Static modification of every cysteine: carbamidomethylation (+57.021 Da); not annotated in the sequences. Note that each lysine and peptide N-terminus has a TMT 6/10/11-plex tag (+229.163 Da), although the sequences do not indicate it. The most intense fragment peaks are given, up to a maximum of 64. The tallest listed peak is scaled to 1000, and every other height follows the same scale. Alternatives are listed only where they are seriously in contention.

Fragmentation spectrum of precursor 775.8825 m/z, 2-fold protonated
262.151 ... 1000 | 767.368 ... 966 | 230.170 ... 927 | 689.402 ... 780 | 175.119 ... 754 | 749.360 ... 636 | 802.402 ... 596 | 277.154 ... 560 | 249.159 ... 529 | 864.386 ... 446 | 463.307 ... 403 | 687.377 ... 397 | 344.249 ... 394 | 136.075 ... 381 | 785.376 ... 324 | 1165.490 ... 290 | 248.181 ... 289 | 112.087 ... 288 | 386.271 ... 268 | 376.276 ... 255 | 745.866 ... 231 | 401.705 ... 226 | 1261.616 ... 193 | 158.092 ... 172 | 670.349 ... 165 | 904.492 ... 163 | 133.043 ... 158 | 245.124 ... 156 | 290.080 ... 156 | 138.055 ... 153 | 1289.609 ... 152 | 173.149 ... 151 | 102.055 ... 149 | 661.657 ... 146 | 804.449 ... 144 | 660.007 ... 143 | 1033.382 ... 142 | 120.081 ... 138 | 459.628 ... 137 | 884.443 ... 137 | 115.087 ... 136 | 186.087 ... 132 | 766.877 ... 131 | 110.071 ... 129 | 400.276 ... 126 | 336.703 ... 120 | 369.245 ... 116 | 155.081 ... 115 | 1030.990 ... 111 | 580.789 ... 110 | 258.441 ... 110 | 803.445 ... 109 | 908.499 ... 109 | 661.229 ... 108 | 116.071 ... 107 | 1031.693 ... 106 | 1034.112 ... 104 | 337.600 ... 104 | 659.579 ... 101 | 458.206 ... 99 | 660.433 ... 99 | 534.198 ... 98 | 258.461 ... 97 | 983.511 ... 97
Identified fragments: 175.119: y1 | 262.151: y2 | 749.360: y6 | 864.386: y7 | 1165.490: y9 | 386.271: b1 | 687.377: b3 | 802.402: b4 | 580.789: b7++ | 1289.609: b8 | 158.092: y1-NH3 | 245.124: y2-NH3 | 534.198: y4-NH3 | 670.349: b3-NH3 | 785.376: b4-NH3 | 884.443: b5-NH3 | 983.511: b6-NH3 | 1261.616: a8 | 766.877: prec-H2O++ | 767.368: prec-NH3++ | 290.080: int CE | 102.055: Imm-E | 112.087: Imm-R-NH3 | 133.043: Imm-C(cam) | 230.170: tag ion
Possible peptides:
#1 RWDDVVCESR | near certain, 99%
Elemental formula: C62[13C]4H104N19[15N]O21S
Precursor mass error: -0.4 ppm
Matched intensity: 54%
Cleavages seen: 6 of 9
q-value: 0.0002
Source protein: Laminin subunit beta-2 (Lamb2, Q61292)
Location: 199-208
Taxon: Mus musculus
Neutral mass: 1549.750 Da
Order taken from the database: W2-D3, V5-C7

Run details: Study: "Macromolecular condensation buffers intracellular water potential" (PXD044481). Species sampled: Mus musculus. Conditions of this sample: material: primary lung fibroblasts; tmt channels: control, hypoosmotic, hyperosmotic, low temperature, high temperature (duplicates) mixed in one run. The proteins had been digested by trypsin. How were the spectra acquired? On Q Exactive, using HCD.